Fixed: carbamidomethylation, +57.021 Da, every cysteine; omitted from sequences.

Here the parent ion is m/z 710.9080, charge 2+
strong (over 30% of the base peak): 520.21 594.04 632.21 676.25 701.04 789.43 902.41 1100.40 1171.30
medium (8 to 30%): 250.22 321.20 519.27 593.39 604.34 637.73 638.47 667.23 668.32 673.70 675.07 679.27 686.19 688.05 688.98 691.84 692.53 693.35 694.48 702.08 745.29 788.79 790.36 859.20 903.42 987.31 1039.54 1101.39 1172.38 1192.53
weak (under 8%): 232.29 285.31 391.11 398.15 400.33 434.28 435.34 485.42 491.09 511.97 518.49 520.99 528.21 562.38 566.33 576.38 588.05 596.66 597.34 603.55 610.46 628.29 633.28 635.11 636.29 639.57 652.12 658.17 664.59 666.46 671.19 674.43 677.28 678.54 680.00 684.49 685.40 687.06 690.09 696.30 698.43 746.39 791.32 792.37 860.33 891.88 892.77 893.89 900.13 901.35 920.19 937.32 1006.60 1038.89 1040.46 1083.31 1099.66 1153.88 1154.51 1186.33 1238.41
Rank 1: AYFHLLNQIAPK(+6.02) 99%
Mods: a heavy SILAC label on K12
Monoisotopic mass: 1419.7970 Da
Error: +3.1 ppm
Share of listed intensity explained: 55%
Cleavages seen: 9 of 11
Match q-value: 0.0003
Stretches of unproven order: A1-Y2, P11-K12
Annotated peaks: 250.22 is y2; 321.20 is y3; 434.28 is y4; 491.09 is a4; 519.27 is b4; 520.21 is y9++; 562.38 is y5; 594.04 is y10++; 604.34 is a5; 632.21 is b5; 633.28 is b5 isotope; 676.25 is y6; 677.28 is y6 isotope; 745.29 is b6; 746.39 is b6 isotope; 789.43 is y7; 790.36 is y7 isotope; 859.20 is b7; 860.33 is b7 isotope; 902.41 is y8; 903.42 is y8 isotope; 987.31 is b8; 1039.54 is y9; 1040.46 is y9 isotope; 1100.40 is b9; 1101.39 is b9 isotope; 1154.51 is b10-NH3; 1171.30 is b10; 1172.38 is b10 isotope

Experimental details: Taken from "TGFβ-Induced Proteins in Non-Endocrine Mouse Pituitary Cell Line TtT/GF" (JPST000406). Material from Mus musculus was analysed. Experimental condition: strain: TtT/GF; material: cultured cells; silac mix: vehicle (light) and SB431542 TGFβ receptor I inhibitor (heavy); fraction: fraction 22. Cleaved with trypsin. Instrument = LTQ Orbitrap. Fragments were measured at unit resolution, so match them within 0.5 m/z.